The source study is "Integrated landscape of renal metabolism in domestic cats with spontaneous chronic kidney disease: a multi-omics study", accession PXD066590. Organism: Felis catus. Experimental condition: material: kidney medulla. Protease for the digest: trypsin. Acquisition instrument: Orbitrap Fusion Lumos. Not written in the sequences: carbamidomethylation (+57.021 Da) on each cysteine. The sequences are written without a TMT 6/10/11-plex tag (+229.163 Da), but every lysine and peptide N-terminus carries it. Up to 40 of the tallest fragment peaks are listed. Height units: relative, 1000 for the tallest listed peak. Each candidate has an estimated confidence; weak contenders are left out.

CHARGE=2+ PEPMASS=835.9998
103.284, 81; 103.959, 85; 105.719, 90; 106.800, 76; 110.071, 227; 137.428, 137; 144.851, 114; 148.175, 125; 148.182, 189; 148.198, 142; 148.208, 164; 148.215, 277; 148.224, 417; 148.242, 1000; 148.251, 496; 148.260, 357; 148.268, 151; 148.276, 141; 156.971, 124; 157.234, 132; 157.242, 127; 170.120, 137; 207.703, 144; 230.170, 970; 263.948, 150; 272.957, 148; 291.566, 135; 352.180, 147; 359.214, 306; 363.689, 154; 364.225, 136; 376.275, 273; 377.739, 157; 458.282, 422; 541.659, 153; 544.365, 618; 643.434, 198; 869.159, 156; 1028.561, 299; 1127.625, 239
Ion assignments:
230.17  intact tag
359.21  b1
376.28  y1
458.28  b2
544.37  y3
643.43  y4
1028.56  b7
1127.63  b8
Hits:
1) EVPMQTLVPAK	almost certain
PTMs: only the fixed ones; Calculated monoisotopic mass: 1669.9843 Da; Precursor mass error: +0.5 ppm; Intensity explained: 35%; Backbone bonds with an ion: 5 of 10; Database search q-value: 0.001; Source protein: Prosaposin (PSAP, A0ABI7YHN0); Taxon: Felis catus; Neutral mass: 1669.985 Da; Order not shown by the fragments: P3-L7, P9-A10